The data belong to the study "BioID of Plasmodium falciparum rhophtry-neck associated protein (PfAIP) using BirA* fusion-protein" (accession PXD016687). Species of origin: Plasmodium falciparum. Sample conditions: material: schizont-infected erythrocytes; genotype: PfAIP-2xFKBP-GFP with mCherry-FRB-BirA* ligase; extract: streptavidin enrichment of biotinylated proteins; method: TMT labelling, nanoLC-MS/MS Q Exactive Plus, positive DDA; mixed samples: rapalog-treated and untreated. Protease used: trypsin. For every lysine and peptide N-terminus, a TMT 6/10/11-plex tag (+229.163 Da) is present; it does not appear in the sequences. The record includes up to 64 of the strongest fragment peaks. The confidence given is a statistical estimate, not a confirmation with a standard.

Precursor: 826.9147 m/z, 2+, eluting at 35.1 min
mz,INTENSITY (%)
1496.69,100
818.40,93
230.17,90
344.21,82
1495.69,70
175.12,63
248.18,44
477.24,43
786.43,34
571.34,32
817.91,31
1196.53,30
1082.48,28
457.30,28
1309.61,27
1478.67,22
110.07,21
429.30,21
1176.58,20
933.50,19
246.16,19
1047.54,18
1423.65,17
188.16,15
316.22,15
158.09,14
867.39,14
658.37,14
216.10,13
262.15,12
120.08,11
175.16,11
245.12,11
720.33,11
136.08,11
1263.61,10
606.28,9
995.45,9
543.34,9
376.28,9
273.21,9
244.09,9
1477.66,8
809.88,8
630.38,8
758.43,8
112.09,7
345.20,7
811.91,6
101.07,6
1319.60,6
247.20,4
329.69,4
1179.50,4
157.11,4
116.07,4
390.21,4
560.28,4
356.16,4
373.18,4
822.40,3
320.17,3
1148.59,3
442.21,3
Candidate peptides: {"NLNSQFNESQSR": "99%"}
Mods: only the fixed ones
Chemical formula: C65[13C]4H110N21[15N]O25
Explained intensity: 68%
Bond coverage: 11 of 11
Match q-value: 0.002
Protein: t-SNARE coiled-coil homology domain-containing protein (PF3D7_1427300, Q8ILJ1)
Organism: Plasmodium falciparum
Observed mass: 1651.815 Da
Labelled peaks:
* 175.12 = y1
* 262.15 = y2
* 390.21 = y3
* 477.24 = y4
* 606.28 = y5
* 720.33 = y6
* 867.39 = y7
* 995.45 = y8
* 1082.48 = y9
* 1196.53 = y10
* 1309.61 = y11
* 344.21 = b1
* 457.30 = b2
* 571.34 = b3
* 658.37 = b4
* 786.43 = b5
* 933.50 = b6
* 1047.54 = b7
* 1176.58 = b8
* 1263.61 = b9
* 157.11 = y1-H2O
* 158.09 = y1-NH3
* 245.12 = y2-NH3
* 373.18 = y3-NH3
* 1179.50 = y10-NH3
* 316.22 = a1
* 429.30 = a2
* 543.34 = a3
* 630.38 = a4
* 758.43 = a5
* 1148.59 = a8
* 817.91 = precursor-H2O^2+
* 818.40 = precursor-NH3^2+
* 216.10 = internal SQ
* 244.09 = internal NE
* 101.07 = Q immonium
* 112.09 = R-NH3 immonium
* 120.08 = F immonium
* 230.17 = tag ion